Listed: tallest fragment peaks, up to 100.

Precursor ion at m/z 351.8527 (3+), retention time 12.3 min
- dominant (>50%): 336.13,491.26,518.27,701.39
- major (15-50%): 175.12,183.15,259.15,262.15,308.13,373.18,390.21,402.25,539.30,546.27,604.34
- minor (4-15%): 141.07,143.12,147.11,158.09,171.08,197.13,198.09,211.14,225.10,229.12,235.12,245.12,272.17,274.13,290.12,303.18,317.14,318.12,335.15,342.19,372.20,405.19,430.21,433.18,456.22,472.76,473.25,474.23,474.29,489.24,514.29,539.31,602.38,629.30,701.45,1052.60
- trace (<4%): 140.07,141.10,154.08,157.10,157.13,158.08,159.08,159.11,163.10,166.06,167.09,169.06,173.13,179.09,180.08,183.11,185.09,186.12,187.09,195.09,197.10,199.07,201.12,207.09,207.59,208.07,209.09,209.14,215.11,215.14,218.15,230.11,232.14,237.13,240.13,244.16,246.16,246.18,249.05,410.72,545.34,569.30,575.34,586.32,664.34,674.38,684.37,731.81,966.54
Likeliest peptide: QSHPLTQSR (confidence 0.99)
Modifications: none
Mass error: -0.0 ppm
Cleavages seen: 6 of 8
Protein: Tensin-1 (TNS1, Q9HBL0)
Protein positions: 880-888
Measured neutral mass: 1052.536 Da
Assigned peaks: {"158.09": "y1-NH3", "175.12": "y1", "183.15": "int. PL-CO", "187.09": "y3-NH3^2", "197.10": "int. SH-CO", "197.13": "int. LT-H2O", "198.09": "b2-H2O", "199.07": "b2-NH3", "207.09": "int. SH-H2O", "211.14": "int. PL", "215.14": "int. LT", "225.10": "int. SH", "230.11": "int. TQ", "235.12": "int. HP", "245.12": "y2-NH3", "262.15": "y2", "335.15": "b3-H2O", "336.13": "b3-NH3", "342.19": "y6-H2O^2", "372.20": "y3-H2O", "373.18": "y3-NH3", "390.21": "y3", "410.72": "y7-H2O^2", "433.18": "b4-NH3", "474.23": "y4-NH3", "491.26": "y4", "546.27": "b5-NH3", "604.34": "y5", "664.34": "b6", "684.37": "y6-NH3", "701.39": "y6"}

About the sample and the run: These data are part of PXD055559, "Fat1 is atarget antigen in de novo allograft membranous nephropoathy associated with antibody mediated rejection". Sample source (organism): Homo sapiens. Sample conditions: material: kidney allograft glomeruli (laser-microdissected, FFPE). Digestion of the proteins employed trypsin. The instrument was Q Exactive.